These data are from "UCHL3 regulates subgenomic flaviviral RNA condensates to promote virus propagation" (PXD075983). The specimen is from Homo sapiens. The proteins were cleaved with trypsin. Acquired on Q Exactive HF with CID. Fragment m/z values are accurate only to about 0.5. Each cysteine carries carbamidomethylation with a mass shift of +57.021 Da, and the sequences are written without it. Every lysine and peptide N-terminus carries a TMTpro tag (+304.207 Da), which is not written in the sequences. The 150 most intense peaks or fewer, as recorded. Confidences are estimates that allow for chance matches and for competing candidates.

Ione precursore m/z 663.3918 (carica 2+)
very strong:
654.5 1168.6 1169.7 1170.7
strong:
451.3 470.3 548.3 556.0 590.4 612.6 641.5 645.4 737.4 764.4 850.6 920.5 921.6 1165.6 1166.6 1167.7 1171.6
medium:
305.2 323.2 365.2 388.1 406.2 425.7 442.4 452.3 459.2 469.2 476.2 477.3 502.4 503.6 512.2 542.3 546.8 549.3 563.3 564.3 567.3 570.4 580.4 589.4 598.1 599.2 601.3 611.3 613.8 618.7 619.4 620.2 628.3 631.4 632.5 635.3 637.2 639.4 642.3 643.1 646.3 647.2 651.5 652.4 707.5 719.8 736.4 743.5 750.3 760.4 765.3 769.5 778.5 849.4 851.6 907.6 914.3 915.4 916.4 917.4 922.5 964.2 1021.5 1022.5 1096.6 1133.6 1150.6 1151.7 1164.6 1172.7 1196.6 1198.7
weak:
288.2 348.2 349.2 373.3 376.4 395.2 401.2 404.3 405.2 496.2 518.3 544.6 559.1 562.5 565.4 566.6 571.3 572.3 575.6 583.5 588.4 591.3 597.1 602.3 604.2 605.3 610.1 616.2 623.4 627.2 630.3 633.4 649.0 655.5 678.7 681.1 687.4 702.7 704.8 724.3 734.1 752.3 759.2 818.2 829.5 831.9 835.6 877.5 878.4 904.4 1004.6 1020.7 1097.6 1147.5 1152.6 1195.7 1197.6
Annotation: 405.2 = y3 +TER; 476.2 = y4 +A; 589.4 = y5 +L; 736.4 = y6 +F; 849.4 = y7 +L; 920.5 = y8 +A; 406.2 = b1 +T; 477.3 = b2 +A; 590.4 = b3 +L; 737.4 = b4 +F; 850.6 = b5 +L; 921.6 = b6 +A; 1151.7 = b8 +TE; 388.1 = y3-NH3; 1004.6 = b7-H2O; 1133.6 = b8-H2O; 562.5 = a3; 654.5 = prec-H2O²⁺; 591.3 = b3 isotope; 851.6 = b5 isotope; 922.5 = b6 isotope; 1152.6 = b8 isotope
Candidate sequences:
#1 TALFLATER, 99%
Error: +1.1 ppm
Bond coverage: 7 of 8
Organism: Homo sapiens